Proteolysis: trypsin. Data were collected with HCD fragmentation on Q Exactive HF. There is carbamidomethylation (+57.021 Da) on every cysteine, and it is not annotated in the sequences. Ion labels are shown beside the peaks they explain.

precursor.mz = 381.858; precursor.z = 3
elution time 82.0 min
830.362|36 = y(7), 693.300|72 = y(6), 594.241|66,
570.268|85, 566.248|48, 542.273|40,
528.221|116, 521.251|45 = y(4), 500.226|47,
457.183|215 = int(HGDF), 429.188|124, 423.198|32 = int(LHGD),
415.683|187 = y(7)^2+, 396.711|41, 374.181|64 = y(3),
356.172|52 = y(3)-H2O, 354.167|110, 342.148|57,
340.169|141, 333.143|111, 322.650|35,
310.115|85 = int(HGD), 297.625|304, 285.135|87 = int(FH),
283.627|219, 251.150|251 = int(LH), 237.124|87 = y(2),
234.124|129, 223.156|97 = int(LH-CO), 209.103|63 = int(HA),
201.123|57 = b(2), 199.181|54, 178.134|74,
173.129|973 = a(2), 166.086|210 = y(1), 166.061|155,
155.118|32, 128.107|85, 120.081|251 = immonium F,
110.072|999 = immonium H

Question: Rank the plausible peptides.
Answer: SLLHGDFHAF
Probability correct: 0.99

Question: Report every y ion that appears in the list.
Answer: y1, y2, y3, y4, y6 and y7.